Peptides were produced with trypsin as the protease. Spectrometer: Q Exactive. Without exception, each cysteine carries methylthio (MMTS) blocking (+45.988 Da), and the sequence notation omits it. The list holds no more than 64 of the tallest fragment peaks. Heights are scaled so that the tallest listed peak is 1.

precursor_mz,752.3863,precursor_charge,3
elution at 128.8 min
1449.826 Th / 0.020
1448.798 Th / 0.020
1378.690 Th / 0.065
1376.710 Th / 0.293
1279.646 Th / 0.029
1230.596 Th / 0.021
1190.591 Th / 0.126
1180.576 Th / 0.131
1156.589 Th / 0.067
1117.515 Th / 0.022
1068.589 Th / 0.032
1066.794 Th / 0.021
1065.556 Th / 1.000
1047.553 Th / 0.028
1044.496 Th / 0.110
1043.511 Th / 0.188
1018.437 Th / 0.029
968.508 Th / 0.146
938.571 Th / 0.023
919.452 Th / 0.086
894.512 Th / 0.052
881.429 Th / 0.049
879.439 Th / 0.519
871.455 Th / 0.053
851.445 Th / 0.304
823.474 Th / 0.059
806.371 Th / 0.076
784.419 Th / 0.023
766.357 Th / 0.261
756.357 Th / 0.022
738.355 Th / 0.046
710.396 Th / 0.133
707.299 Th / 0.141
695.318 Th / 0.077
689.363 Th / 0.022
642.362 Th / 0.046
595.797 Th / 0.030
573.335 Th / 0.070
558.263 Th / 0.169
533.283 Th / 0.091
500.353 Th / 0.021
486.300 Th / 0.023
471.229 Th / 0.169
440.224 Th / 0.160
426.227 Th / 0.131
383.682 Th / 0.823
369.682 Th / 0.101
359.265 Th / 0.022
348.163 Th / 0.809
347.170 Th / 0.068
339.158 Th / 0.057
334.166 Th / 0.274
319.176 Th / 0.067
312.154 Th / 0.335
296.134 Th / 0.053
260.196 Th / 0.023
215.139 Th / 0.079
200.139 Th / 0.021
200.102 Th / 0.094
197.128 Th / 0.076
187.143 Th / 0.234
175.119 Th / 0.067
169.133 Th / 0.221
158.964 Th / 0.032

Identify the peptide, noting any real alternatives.
RGAADSHAIPVDPPSYFDVLK
Conf.: 99%
Lower-ranked matches: none

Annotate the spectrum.
y_9 1065.56
b_8²⁺ 383.68
b_7²⁺ 348.16
b_9 879.44
internal PVD 312.15
a_9 851.45
y_12 1376.71
b_8 766.36
internal PV-CO 169.13
b_6 558.26
b_5 471.23
b_9²⁺ 440.22
y_8 968.51
internal PPSYFD 707.30
y_10 1180.58
b_12 1190.59
internal GAA 200.10
y_9²⁺ 533.28
b_7 695.32
internal PV 197.13
b_7-H2O²⁺ 339.16
y_7 871.46
internal SHA 296.13
b_12²⁺ 595.80
y_11 1279.65
y_9-H2O 1047.55
y_6 784.42
y_2 260.20
y_3 359.27